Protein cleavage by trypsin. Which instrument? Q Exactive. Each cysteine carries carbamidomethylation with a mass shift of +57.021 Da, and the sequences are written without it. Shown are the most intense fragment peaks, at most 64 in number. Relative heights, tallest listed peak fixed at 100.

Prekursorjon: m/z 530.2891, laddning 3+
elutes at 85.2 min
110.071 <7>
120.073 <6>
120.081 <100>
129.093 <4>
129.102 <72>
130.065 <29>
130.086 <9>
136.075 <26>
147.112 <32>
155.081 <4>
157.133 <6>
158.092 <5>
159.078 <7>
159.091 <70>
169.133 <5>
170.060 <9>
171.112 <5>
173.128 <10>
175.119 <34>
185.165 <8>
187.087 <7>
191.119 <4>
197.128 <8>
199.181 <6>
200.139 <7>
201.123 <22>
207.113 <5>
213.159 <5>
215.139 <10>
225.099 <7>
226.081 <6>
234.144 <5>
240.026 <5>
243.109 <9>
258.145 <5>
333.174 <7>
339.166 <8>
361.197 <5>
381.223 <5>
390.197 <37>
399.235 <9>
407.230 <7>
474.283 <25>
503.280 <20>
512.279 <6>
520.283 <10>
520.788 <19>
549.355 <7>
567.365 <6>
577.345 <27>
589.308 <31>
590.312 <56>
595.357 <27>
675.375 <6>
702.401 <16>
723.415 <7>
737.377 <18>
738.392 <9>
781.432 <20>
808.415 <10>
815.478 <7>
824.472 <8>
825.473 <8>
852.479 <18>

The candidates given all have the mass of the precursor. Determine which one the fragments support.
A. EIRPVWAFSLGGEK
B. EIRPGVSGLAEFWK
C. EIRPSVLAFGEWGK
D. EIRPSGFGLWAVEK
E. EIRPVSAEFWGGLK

The answer is A. b and y ions matched in the spectrum: 11 for A, 2 for B, 2 for C, 2 for D and 3 for E.

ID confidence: 0.99
Matched peaks:
147.112: y1
333.174: y3
390.197: y4
503.280: y5
590.312: y6
737.377: y7
808.415: y8
399.235: b3
595.357: b5
781.432: b6
852.479: b7
129.102: y1-H2O
130.086: y1-NH3
258.145: y2-H2O
187.087: y4-NH3^2
381.223: b3-H2O
191.119: b3-H2O^2
577.345: b5-H2O
215.139: a2
824.472: a7
169.133: PV-CO internal
171.112: LG internal
173.128: SL-CO internal
197.128: PV internal
201.123: SL internal
120.081: Imm-F
159.091: Imm-W
825.473: a7 iso1